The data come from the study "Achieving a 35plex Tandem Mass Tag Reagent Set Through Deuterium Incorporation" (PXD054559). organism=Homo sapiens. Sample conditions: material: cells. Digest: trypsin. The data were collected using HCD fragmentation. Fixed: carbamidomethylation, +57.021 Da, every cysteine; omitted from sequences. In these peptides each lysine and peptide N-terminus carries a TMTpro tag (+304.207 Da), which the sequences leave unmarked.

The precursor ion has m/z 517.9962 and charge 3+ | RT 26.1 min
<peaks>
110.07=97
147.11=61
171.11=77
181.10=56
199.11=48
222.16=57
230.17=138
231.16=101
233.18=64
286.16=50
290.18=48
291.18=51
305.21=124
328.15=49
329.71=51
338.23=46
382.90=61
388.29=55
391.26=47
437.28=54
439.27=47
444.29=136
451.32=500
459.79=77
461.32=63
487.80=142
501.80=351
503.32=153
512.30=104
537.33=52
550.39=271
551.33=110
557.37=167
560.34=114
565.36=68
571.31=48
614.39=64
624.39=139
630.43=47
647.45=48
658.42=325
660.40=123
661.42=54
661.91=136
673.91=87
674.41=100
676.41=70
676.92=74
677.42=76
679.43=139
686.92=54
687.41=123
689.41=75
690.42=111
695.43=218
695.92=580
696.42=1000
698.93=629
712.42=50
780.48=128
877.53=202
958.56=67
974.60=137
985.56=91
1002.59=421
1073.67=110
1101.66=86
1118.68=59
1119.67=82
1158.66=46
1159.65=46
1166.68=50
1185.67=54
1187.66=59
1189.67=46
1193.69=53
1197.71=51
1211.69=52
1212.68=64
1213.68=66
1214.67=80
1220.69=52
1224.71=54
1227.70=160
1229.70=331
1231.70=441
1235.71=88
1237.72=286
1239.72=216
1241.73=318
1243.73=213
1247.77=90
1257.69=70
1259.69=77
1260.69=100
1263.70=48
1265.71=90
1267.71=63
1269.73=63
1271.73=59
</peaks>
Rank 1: RLTPTEVK - very strong
Matched intensity: 29%
Backbone bonds with an ion: 6 of 7
From protein: Proteasome subunit alpha type-2 (PSMA2, P25787)
Protein's organism: Homo sapiens
Neutral mass: 1550.967 Da
Order not fixed by the main ion series: L2-T3
Fragment assignments: y1 = 451.32 | b6 = 1002.59 | b6^2+ = 501.80 | b3-NH3 = 658.42 | y2 = 550.39 | y5 = 877.53 | b2-NH3 = 557.37 | y3 = 679.43 | a6 = 974.60 | y4 = 780.48 | whole tag = 305.21 | a7 = 1073.67 | b7^2+ = 551.33 | b1^2+ = 231.16 | b6-NH3 = 985.56 | b7 = 1101.66 | b1 = 461.32 | b5^2+ = 437.28 | y3-H2O = 661.42 | y7-H2O^2+ = 537.33 | b3-NH3^2+ = 329.71 | internal PTE = 328.15 | a3 = 647.45 | y5^2+ = 439.27 | b3^2+ = 338.23